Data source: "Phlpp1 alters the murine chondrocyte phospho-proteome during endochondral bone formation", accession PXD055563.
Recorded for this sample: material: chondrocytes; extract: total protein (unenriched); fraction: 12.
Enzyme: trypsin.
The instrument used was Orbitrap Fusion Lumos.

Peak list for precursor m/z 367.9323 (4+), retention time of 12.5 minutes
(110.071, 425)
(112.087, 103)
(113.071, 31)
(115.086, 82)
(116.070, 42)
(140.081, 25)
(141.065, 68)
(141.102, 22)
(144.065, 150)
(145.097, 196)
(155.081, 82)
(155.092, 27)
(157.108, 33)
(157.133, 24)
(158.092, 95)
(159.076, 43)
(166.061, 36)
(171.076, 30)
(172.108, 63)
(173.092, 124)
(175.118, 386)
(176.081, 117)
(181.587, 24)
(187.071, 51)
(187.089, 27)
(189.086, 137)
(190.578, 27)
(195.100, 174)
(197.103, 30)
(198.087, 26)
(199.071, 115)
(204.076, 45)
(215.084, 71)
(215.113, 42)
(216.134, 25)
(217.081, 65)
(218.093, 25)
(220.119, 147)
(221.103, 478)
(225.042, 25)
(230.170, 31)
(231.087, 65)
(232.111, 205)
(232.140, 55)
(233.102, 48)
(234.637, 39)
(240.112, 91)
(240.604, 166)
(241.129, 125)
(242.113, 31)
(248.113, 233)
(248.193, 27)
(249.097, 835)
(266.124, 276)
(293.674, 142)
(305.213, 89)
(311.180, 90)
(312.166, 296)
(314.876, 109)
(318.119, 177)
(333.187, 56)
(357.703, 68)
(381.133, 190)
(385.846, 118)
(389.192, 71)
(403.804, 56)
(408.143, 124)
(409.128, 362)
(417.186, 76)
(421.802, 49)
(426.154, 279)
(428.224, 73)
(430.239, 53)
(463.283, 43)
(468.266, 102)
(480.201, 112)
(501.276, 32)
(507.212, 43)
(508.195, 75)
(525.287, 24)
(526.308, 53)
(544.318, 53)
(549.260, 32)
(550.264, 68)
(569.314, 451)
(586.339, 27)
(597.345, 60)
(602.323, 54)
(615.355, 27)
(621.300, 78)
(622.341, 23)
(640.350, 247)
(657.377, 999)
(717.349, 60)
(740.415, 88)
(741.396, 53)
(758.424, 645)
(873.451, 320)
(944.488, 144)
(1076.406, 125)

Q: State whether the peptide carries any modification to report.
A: Yes. The peptide carries the following: carbamidomethylation on C3.

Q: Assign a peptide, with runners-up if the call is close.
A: QHC[Carbamidomethyl]VADTATRPGR
P(correct): 99%
Could also be: none found

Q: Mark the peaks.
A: imm. H at 110.07; imm. R-NH3 at 112.09; int TA-CO at 145.10; int PG at 155.08; y(1)-H2O at 157.11; y(1)-NH3 at 158.09; int AD-CO at 159.08; int TA at 173.09; y(1) at 175.12; int AD at 187.07; int DT-CO at 189.09; int DT-H2O at 199.07; y(2)-NH3 at 215.11; int DT at 217.08; y(2) at 232.14; y(4)-NH3 2+ at 234.64; b(2)-H2O at 248.11; b(2)-NH3 at 249.10; b(2) at 266.12; y(5) 2+ at 293.67; y(3)-H2O at 311.18; y(3)-NH3 at 312.17; b(3)-H2O at 408.14; b(3)-NH3 at 409.13; b(3) at 426.15; y(8)-H2O 2+ at 428.22; int TATR at 430.24; y(4)-NH3 at 468.27; b(4)-H2O at 507.21; b(4)-NH3 at 508.20; y(5)-NH3 at 569.31; y(5) at 586.34; y(6)-NH3 at 640.35; y(6) at 657.38; y(7)-H2O at 740.42; y(7)-NH3 at 741.40; y(7) at 758.42; y(8) at 873.45; y(9) at 944.49

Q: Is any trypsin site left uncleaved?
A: Count: 0.

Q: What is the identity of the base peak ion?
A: The ion y(6) gives the peak at m/z 657.377; it corresponds to the last 6 residues (ATRPGR), charge 1+.